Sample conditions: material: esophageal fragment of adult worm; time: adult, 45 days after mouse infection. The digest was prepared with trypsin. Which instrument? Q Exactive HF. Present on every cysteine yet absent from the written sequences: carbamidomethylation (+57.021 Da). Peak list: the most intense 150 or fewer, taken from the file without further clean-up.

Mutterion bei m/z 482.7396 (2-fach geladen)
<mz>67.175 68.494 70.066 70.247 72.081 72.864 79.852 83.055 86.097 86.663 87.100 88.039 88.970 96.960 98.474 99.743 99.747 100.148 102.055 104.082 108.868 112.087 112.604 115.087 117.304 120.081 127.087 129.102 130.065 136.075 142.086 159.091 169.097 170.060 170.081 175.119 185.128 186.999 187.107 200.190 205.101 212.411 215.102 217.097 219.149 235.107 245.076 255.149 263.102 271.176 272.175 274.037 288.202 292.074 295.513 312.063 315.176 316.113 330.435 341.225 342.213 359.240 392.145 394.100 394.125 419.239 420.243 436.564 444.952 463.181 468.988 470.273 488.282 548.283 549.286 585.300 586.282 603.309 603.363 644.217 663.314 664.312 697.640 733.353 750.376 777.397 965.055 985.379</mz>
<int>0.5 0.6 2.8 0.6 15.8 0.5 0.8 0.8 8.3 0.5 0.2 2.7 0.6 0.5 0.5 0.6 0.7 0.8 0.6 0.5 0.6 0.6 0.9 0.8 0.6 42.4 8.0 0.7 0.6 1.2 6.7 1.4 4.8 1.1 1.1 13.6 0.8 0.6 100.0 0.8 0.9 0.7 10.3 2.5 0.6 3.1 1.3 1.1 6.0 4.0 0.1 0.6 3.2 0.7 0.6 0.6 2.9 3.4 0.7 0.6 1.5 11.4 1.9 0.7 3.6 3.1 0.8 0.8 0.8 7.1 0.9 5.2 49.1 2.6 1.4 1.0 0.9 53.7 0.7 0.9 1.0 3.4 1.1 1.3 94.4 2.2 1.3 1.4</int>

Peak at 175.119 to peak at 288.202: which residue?
The spacing of 113.083 matches leucine or isoleucine (L/I), whose residue mass is 113.084.

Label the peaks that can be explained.
| m/z | ion |
|---|---|
| 175.119 | y1 +R |
| 288.202 | y2 +I |
| 359.240 | y3 +A |
| 488.282 | y4 +E |
| 603.309 | y5 +D |
| 750.376 | y6 +F |
| 215.102 | b2 +DV |
| 271.176 | y2-NH3 |
| 342.213 | y3-NH3 |
| 470.273 | y4-H2O |
| 585.300 | y5-H2O |
| 586.282 | y5-NH3 |
| 733.353 | y6-NH3 |
| 88.039 | a1 |
| 187.107 | a2 |
| 185.128 | internal-AI |
| 235.107 | internal-FD-CO |
| 245.076 | internal-DE |
| 263.102 | internal-FD |
| 316.113 | internal-DEA |
| 392.145 | internal-FDE |
| 463.181 | internal-FDEA |
| 72.081 | imm V |
| 86.097 | imm L/I |
| 102.055 | imm E |
| 112.087 | imm R-NH3 |
| 120.081 | imm F |
| 87.100 | imm L/I M+1 |

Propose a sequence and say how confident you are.
1) DVFDEAIR - confident

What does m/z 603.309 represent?
Assignment for m/z 603.309: y5, i.e. the last 5 residues (DEAIR), charge 1+.

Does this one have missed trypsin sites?
No site was missed.